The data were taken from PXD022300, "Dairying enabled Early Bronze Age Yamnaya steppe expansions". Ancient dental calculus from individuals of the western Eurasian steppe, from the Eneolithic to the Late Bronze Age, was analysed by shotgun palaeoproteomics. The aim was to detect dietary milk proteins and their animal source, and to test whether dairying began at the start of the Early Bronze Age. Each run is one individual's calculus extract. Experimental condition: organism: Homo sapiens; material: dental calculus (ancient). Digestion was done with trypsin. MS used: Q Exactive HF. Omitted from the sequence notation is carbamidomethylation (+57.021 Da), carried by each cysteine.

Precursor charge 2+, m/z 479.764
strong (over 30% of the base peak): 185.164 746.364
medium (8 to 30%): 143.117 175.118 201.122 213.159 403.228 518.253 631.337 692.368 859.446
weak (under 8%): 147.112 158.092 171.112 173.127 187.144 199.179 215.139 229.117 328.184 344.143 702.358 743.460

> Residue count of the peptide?
Its length is 8 residues.

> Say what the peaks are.
y1 +R 175.118, y3 +LD 403.228, y4 +D 518.253, y5 +I 631.337, y6 +D 746.364, y7 +I 859.446, b2 +VI 213.159, b3 +D 328.184, y1-NH3 158.092, a2 185.164, internal ID-CO 201.122, internal ID 229.117, internal DID 344.143

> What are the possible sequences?
VIDIDLDR, probability 0.99

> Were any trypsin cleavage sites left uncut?
None were missed.

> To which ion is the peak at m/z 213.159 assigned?
At m/z 213.159 the ion is b2, which denotes the first 2 residues (VI), charge 1+.